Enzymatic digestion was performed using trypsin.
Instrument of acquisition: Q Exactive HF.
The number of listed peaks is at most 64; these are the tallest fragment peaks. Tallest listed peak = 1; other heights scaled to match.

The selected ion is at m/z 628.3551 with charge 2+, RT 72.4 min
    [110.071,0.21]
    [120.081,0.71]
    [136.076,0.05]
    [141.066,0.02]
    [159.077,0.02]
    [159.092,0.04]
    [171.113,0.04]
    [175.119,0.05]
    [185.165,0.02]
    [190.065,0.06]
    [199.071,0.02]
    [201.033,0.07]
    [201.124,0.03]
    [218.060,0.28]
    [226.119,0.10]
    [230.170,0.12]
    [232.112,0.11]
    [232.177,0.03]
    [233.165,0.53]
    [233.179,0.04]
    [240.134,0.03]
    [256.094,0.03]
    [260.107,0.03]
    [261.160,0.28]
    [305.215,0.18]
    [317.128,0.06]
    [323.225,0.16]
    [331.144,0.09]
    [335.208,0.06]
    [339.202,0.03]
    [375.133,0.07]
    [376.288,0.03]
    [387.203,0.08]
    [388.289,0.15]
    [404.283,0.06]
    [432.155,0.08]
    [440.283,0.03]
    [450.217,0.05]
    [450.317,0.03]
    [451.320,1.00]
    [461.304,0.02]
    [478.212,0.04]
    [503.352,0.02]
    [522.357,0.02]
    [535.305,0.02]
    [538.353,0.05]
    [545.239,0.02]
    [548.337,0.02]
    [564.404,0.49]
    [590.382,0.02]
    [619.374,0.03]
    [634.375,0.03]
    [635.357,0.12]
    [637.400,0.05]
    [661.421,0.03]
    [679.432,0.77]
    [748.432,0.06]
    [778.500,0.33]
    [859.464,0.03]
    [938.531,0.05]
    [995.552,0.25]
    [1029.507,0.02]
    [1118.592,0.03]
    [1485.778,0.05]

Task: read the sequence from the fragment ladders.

Precursor (2+) at m/z 628.3551: neutral mass 1254.696 Da.

Take water plus a proton (19.018) as the start and read the y series from the C-terminus:
y1 451.320: +432.302 = K(+304.21)
y2 564.404: +113.084 = L/I
y3 679.432: +115.028 = D
y4 778.500: +99.068 = V
y5 938.531: +160.031 = C(+57.02)
y6 995.552: +57.021 = G
Mass difference, last y ion to MH+: 260.15 = a gap that could be F + L/I

b series (read from the N-terminus; start 1.007, a proton):
b2 261.160: +260.153 = a gap that could be F + L/I
b4 478.212: +217.052 = a gap that could be C(+57.02) + G

These singly charged ions give only part of the sequence: {260.153}GC(cam)VDLK(tmtpro). Read L as L or I.

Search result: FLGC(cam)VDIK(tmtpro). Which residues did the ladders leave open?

The gap of 260.153 is FL, calculated 260.152.
Total: 1254.697 Da calculated, 1254.696 Da from the precursor.

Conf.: confident, 99%
Assigned peaks: 451.32 [y1], 564.40 [y2], 679.43 [y3], 778.50 [y4], 938.53 [y5], 995.55 [y6], 261.16 [b2], 478.21 [b4], 661.42 [y3-H2O], 233.17 [a2], 450.22 [a4], 171.11 [int. LG], 190.07 [int. GC(cam)-CO], 218.06 [int. GC(cam)], 232.11 [int. C(cam)V-CO], 260.11 [int. C(cam)V], 317.13 [int. GC(cam)V], 331.14 [int. LGC(cam)], 375.13 [int. C(cam)VD], 432.16 [int. GC(cam)VD], 120.08 [imm(F)], 305.22 [intact tag]